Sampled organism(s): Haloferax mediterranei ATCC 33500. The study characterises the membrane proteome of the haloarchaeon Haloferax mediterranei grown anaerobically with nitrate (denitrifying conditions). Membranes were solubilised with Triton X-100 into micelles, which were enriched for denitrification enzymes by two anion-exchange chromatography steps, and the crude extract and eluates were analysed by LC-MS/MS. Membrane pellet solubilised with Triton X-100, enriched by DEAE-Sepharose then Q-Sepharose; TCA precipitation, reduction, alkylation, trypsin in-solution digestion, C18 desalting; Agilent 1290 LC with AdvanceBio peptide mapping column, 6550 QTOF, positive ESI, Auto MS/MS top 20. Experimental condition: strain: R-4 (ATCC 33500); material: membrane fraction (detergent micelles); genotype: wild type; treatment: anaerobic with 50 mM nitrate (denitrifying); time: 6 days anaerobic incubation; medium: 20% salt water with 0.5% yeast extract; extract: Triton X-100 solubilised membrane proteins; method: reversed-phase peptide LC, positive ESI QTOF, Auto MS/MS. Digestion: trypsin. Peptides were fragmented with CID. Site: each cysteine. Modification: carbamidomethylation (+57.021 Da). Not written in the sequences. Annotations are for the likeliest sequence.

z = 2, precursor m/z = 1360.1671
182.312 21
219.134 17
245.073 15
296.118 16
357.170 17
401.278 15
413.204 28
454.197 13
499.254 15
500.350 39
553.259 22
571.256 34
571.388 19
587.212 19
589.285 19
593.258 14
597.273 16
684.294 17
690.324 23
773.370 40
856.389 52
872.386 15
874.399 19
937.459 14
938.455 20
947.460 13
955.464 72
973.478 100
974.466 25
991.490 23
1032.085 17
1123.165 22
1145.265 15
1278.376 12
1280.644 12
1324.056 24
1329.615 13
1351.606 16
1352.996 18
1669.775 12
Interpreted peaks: {"401.28": "y3", "500.35": "y4", "571.39": "y5", "589.29": "b6", "690.32": "b7", "991.49": "b10", "413.20": "b4-H2O", "773.37": "b8-H2O", "874.40": "b9-H2O", "973.48": "b10-H2O"}
Possible identities:
1) TETVSATTTVPNDYNYYIDAVLLR (prob. 0.60)
Observed mass: 2718.320 Da